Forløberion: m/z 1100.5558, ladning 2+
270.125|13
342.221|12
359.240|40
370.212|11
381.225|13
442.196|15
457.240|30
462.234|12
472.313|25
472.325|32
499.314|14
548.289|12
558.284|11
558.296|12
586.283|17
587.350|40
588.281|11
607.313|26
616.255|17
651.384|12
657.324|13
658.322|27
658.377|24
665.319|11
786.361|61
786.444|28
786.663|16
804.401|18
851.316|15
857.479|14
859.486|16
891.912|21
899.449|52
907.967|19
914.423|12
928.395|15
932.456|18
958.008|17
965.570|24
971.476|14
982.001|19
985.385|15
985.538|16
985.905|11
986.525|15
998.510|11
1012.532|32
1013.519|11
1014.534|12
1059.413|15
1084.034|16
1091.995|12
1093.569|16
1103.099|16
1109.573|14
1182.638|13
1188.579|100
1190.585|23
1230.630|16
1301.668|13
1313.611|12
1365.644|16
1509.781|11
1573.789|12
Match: (cam)-IAQSEAELISDEAQADLALR
Reliability: more likely than not, 75%
Observed mass: 2199.097 Da
Fragment annotation: 359.24 y3 | 472.33 y4 | 587.35 y5 | 658.38 y6 | 786.44 y7 | 857.48 y8 | 986.53 y9 | 1188.58 y11 | 1301.67 y12 | 370.21 b3 | 457.24 b4 | 586.28 b5 | 657.32 b6 | 786.36 b7 | 899.45 b8 | 1012.53 b9 | 971.48 y18-NH3++ | 558.28 a5

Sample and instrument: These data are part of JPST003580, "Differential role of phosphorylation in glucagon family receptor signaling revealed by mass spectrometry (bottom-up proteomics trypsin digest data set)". The biological material was derived from Homo sapiens. Sample details: strain: FreeStyle 293-F; material: cells; treatment: glucagon (1-29); dose: 1 µM; time: 10 min. The digestion used trypsin.